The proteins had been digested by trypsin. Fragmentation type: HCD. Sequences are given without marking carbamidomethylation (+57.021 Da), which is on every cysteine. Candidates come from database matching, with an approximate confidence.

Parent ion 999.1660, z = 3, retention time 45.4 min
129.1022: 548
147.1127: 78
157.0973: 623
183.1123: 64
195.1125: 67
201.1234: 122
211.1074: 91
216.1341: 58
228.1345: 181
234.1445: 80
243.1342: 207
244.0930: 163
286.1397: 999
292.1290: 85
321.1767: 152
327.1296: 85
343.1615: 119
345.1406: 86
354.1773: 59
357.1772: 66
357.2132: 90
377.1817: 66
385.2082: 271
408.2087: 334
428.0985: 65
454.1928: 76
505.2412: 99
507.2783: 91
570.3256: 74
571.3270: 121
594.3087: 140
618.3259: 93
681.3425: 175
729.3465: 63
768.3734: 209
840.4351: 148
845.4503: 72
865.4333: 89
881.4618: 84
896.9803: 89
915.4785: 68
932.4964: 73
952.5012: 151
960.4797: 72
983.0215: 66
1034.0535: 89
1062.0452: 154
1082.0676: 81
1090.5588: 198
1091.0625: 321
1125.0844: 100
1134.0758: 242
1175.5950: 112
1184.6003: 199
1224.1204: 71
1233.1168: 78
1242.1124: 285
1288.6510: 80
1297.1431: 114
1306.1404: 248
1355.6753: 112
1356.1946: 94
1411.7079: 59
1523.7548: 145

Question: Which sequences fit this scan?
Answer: [Carbamyl]-IEVQDTSGGTTALRPSASTQALSSSVSSSK
P(correct): 0.99

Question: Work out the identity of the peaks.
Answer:
| m/z | ion |
|---|---|
| 147.1127 | y1 |
| 234.1445 | y2 |
| 321.1767 | y3 |
| 408.2087 | y4 |
| 507.2783 | y5 |
| 594.3087 | y6 |
| 681.3425 | y7 |
| 768.3734 | y8 |
| 881.4618 | y9 |
| 952.5012 | y10 |
| 1523.7548 | y16 |
| 840.4351 | y17++ |
| 896.9803 | y18++ |
| 932.4964 | y19++ |
| 983.0215 | y20++ |
| 1062.0452 | y22++ |
| 1090.5588 | y23++ |
| 1134.0758 | y24++ |
| 1184.6003 | y25++ |
| 1242.1124 | y26++ |
| 1306.1404 | y27++ |
| 1355.6753 | y28++ |
| 157.0973 | b1 |
| 286.1397 | b2 |
| 385.2082 | b3 |
| 729.3465 | b6 |
| 216.1341 | y2-H2O |
| 1125.0844 | y24-H2O++ |
| 1175.5950 | y25-H2O++ |
| 1233.1168 | y26-H2O++ |
| 1297.1431 | y27-H2O++ |
| 129.1022 | a1 |
| 357.2132 | a3 |
| 183.1123 | internal-LS-H2O |
| 201.1234 | internal-LS |
| 228.1345 | internal-VQ |
| 244.0930 | internal-QD |
| 327.1296 | internal-QDT-H2O |
| 343.1615 | internal-VQD |
| 345.1406 | internal-QDT |
| 357.1772 | internal-EVQ |
| 1091.0625 | y23++ M+1 |

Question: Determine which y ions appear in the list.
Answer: y1, y2, y3, y4, y5, y6, y7, y8, y9, y10, y16, y17, y18, y19, y20, y22, y23, y24, y25, y26, y27 and y28.